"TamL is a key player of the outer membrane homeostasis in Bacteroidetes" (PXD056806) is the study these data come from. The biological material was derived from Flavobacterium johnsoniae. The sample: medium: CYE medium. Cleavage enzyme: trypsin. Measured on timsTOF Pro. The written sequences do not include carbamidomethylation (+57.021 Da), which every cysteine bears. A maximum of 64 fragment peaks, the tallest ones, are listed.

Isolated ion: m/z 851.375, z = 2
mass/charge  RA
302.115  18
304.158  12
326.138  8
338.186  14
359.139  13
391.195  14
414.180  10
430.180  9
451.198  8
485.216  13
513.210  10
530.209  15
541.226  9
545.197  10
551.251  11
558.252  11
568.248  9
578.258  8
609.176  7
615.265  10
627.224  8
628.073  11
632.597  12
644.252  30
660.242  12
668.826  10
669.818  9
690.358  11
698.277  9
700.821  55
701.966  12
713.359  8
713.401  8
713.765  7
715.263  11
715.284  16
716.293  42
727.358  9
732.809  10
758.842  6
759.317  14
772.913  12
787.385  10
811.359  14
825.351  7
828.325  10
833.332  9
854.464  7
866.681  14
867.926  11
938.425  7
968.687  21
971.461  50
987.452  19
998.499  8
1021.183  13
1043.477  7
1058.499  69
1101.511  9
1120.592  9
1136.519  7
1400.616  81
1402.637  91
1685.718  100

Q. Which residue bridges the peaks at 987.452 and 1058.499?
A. Measured gap 71.047 versus residue mass 71.037: a match to alanine (A).

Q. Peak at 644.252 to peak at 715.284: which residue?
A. For a gap of 71.032, the match is alanine (A), with residue mass 71.037.

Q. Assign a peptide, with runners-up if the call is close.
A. WDPNMAPYIYM(+15.99)ER
Probability correct: 0.99
Other possibilities: none found

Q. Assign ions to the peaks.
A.
m/z 302.115: b2
m/z 304.158: y2
m/z 414.180: int. PNMA
m/z 451.198: y3
m/z 485.216: a4
m/z 513.210: b4
m/z 627.224: b5-NH3
m/z 644.252: b5
m/z 668.826: y11-CH4SO++
m/z 700.821: y11++
m/z 715.284: b6
m/z 727.358: y5
m/z 987.452: y7
m/z 1058.499: y8
m/z 1400.616: y11

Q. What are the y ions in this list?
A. y2, y3, y5, y7, y8 and y11.

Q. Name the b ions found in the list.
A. b2, b4, b5 and b6.